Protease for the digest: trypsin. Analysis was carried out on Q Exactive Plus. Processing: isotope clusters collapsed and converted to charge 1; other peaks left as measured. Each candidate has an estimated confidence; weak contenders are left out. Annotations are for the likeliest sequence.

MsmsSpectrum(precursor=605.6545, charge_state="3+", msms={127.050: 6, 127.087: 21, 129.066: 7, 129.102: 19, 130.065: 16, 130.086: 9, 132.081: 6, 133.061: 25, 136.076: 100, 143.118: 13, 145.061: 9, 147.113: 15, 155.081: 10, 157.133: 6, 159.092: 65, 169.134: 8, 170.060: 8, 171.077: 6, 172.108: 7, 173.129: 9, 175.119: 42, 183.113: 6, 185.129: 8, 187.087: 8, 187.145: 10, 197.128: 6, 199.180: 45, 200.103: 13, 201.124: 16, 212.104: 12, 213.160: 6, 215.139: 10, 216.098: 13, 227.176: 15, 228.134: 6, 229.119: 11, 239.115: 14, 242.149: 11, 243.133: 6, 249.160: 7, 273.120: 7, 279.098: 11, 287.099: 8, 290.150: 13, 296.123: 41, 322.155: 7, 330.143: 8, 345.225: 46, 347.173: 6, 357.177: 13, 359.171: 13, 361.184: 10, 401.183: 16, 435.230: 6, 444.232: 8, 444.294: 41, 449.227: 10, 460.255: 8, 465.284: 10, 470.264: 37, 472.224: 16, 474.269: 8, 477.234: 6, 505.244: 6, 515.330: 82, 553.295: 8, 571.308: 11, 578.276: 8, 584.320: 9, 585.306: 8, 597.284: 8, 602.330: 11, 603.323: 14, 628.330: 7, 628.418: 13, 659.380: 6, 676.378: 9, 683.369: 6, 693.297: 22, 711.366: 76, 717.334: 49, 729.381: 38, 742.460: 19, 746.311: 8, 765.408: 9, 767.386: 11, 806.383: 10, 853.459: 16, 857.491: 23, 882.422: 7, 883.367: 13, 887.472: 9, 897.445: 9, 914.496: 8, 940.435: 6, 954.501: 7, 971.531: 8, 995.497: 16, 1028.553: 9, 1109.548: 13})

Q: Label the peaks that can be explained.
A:
mz,ion
175.119,y1
345.225,y3
444.294,y4
515.330,y5
628.418,y6
742.460,y7
857.491,y8
971.531,y9
1028.553,y10
200.103,b2
347.173,b3
602.330,b6
954.501,y9-NH3
330.143,b3-NH3
401.183,b4-NH3
472.224,b5-NH3
584.320,b6-H2O
585.306,b6-NH3
172.108,a2
242.149,int. AVA
287.099,int. GND
290.150,int. AFA

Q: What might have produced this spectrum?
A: QAFAALANGNDNLAVAVR, 99%

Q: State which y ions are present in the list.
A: y1, y3, y4, y5, y6, y7, y8, y9 and y10.

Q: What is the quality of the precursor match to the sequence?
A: Referenced to the computed m/z of 605.6551, the error is -1.0 ppm.

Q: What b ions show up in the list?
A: b2, b3 and b6.

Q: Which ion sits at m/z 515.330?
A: The m/z 515.330 peak is y5, meaning the last 5 residues (AVAVR), charge 1+.